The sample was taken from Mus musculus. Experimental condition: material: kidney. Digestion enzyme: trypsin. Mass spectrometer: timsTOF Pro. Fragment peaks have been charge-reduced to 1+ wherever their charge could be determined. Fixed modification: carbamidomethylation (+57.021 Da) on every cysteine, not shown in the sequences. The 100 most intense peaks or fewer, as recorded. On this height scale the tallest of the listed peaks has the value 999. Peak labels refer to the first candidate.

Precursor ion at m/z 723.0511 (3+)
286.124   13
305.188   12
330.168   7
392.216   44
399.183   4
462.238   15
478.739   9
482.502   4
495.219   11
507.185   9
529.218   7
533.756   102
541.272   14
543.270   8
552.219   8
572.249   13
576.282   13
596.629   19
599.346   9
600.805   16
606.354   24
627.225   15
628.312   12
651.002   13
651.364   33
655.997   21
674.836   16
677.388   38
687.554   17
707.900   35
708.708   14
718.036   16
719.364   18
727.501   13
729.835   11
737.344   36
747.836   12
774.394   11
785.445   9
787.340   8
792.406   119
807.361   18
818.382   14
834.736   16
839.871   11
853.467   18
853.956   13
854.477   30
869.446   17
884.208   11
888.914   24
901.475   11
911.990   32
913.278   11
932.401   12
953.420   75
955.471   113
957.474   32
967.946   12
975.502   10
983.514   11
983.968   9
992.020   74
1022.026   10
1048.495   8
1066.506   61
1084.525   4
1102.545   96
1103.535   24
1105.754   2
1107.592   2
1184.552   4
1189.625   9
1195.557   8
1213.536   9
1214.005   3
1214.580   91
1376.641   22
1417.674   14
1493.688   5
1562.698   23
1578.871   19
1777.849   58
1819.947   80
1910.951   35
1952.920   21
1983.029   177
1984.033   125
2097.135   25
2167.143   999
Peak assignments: b4 462.24 | y10^2+ 651.36 | y11^2+ 707.90 | y13^2+ 853.47 | y14-H2O^2+ 901.48 | y15-NH3^2+ 983.51 | y15^2+ 992.02 | y14 1819.95 | y15 1983.03 | y15 M+1 1984.03 | precursor 2167.14
Rank 1: ALYNQYIHFKETEILAK[hydroxyisobutyryl], probability 25%; alternatively ALYNQYIHFK[hydroxyisobutyryl]ETEILAK, probability 15%
Too few site-determining ions to place the modification firmly.
Neutral mass: 2166.131 Da